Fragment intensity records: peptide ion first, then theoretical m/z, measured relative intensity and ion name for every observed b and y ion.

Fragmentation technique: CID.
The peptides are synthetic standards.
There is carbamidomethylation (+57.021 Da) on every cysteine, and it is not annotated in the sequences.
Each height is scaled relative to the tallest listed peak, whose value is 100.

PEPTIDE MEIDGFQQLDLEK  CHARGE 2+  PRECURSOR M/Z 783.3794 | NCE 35
261.09	31	b2
276.16	10	y2
373.21	1	y6²⁺
374.17	15	b3
389.24	21	y3
437.24	1	y7²⁺
489.20	29	b4
504.27	58	y4
539.28	2	y9²⁺
546.22	6	b5
596.80	3	y10²⁺
617.35	37	y5
653.34	93	y11²⁺
693.29	22	b6
717.86	10	y12²⁺
745.41	44	y6
821.35	17	b7
873.47	62	y7
949.41	21	b8
1020.54	26	y8
1062.49	31	b9
1077.56	99	y9
1177.52	29	b10
1192.58	100	y10
1290.60	19	b11
1305.67	52	y11
1419.65	28	b12
1434.71	3	y12

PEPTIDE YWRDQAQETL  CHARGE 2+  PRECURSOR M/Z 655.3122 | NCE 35
233.15	17	y2
350.15	8	b2
362.19	8	y3
375.17	1	b5²⁺
474.72	7	b7²⁺
490.25	11	y4
506.25	20	b3
539.24	22	b8²⁺
561.29	7	y5
573.78	4	y9²⁺
589.76	100	b9²⁺
621.28	12	b4
689.35	4	y6
749.34	17	b5
804.37	7	y7
820.37	28	b6
948.43	42	b7
960.47	19	y8
1077.47	39	b8
1146.55	1	y9
1178.52	2	b9

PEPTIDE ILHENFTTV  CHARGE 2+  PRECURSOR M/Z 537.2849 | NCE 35
219.13	44	y2
227.18	1	b2
247.14	1	b4²⁺
320.18	13	y3
364.23	6	b3
424.20	1	y7²⁺
428.22	3	b7²⁺
467.25	4	y4
478.75	100	b8²⁺
493.28	4	b4
581.29	2	y5
607.32	6	b5
710.34	2	y6
754.39	32	b6
847.39	4	y7
855.44	86	b7
956.48	35	b8
960.48	1	y8

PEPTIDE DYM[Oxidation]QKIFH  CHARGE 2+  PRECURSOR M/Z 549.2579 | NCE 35
156.08	8	y1
279.10	4	b2
303.15	20	y2
336.70	1	y5²⁺
398.19	1	b6²⁺
410.21	34	y6²⁺
416.23	15	y3
426.13	7	b3
491.74	100	y7²⁺
544.32	1	y4
554.19	3	b4
672.38	15	y5
682.29	6	b5
795.37	19	b6
819.42	13	y6
942.44	43	b7
982.48	1	y7